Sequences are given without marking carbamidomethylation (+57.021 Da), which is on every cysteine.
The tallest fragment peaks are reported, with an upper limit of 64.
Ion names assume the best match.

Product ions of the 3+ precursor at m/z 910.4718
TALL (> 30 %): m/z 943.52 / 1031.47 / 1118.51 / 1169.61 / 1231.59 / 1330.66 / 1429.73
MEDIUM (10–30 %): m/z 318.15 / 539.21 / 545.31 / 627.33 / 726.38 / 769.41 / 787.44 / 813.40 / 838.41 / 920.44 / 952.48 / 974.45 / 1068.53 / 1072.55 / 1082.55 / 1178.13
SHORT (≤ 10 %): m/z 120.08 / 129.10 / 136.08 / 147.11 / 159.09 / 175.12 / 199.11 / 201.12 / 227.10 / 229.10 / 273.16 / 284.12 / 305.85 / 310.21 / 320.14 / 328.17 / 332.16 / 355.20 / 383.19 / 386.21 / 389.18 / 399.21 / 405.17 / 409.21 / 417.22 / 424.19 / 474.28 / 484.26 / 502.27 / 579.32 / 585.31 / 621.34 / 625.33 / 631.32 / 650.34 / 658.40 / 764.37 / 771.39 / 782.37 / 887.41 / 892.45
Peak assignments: 175.12: y(1)+ | 627.33: y(5)+ | 887.41: y(7)+ | 974.45: y(8)+ | 1031.47: y(9)+ | 1118.51: y(10)+ | 1231.59: y(11)+ | 1330.66: y(12)+ | 1429.73: y(13)+ | 318.15: b(3)+ | 417.22: b(4)+ | 399.21: b(4)-H2O+ | 199.11: internal EP-CO | 201.12: internal LS | 227.10: internal EP | 310.21: internal PIV | 120.08: imm(F)
Hits:
- GLM(ox)VITGSESPIVVVLSGSMEPAFHR: 0.90
Formula: C120H197N31O37S2; Mass error: +0.3 ppm; Intensity explained: 51%; Backbone bonds with an ion: 11 of 25; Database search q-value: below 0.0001; Source protein: Signal peptidase complex catalytic subunit SEC11A (SEC11A, P67812); Location: 38-63; Protein's organism: Homo sapiens; Residues the ladder does not order: G1-M3, I5-V13, M20-E21, P22-H25

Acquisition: Organisms in this study: Homo sapiens and Toxoplasma gondii RH. Conditions of this sample: strain: RH AP2XII-1 mAID / AP2XI-2 mAID; material: infected human foreskin fibroblast cells; genotype: AP2XII-1 and AP2XI-2 conditional double knockdown (auxin-inducible degron); treatment: indole-3-acetic acid (AP2 depletion); time: 48 h; medium: DMEM with 10% fetal bovine serum. The protease used was trypsin. MS used: Q Exactive HF.